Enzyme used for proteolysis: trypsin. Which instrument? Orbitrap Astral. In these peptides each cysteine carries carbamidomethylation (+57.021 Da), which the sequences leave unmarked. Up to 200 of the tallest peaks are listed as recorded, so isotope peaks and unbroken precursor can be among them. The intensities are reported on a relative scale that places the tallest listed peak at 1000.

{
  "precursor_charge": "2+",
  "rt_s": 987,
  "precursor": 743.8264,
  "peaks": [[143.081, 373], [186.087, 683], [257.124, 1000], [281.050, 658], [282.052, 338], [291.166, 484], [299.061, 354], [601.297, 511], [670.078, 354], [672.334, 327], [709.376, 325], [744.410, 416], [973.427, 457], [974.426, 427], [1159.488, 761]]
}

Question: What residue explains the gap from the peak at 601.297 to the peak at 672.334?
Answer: Gap: 71.037 | Match: alanine (A) | Residue mass: 71.037

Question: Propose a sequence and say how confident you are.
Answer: {"AANAGEGDEAFYSGK": 0.99}

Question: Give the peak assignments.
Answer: b3 at 257.124; y11 at 1159.488; AN internal at 186.087; y5 at 601.297; y3 at 291.166; y9 at 973.427; y9 isotope at 974.426; b2 at 143.081; y6 at 672.334

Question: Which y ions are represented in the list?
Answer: y3, y5, y6, y9 and y11.

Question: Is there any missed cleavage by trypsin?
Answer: None.

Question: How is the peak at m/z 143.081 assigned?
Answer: m/z 143.081 is labelled b2, which refers to the first 2 residues (AA), charge 1+.

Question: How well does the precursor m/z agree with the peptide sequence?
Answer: Calculated m/z 743.8259 implies an error of +0.7 ppm.